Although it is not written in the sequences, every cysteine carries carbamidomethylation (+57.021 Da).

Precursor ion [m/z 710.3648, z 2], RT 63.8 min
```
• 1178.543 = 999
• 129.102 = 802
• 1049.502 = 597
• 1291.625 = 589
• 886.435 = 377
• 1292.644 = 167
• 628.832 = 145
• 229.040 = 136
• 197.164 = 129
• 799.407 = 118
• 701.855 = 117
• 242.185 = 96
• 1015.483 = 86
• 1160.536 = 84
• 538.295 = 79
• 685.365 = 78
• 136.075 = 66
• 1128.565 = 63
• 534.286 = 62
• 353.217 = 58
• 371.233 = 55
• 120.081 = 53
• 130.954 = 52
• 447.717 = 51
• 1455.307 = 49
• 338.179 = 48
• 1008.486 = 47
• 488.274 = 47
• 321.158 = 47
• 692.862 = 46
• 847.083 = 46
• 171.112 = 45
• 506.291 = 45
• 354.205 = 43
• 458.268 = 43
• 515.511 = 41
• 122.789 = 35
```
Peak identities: y2 (338.179), y4 (538.295), y5 (685.365), y6 (799.407), y7 (886.435), y8 (1049.502), y9 (1178.543), y10 (1291.625), b2 (242.185), b4 (534.286), y2-17 (321.158), y9-18 (1160.536), b3-18 (353.217), b3-17 (354.205), a4 (506.291), parent-17^2 (701.855), immonium F (120.081), immonium Y (136.075)
Possible identities: {"KLEYSNFSIRY": "confident, 99%"}
Modifications: none
Elemental formula: C66H98N16O19
Calculated mass: 1418.7194 Da
Precursor mass error: -3.1 ppm
Intensity explained: 63%
Backbone bonds with an ion: 8 of 10
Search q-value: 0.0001
Protein: Acylphosphatase-2 (ACYP2, P14621)
Position in protein: 89-99
Stretches of unproven order: S8-I9, R10-Y11

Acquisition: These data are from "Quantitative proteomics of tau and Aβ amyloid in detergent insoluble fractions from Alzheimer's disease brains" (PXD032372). Organism of origin: Homo sapiens. Enzyme used for proteolysis: Lys-N. Peptides were fragmented with HCD and the spectra were recorded on Orbitrap Eclipse.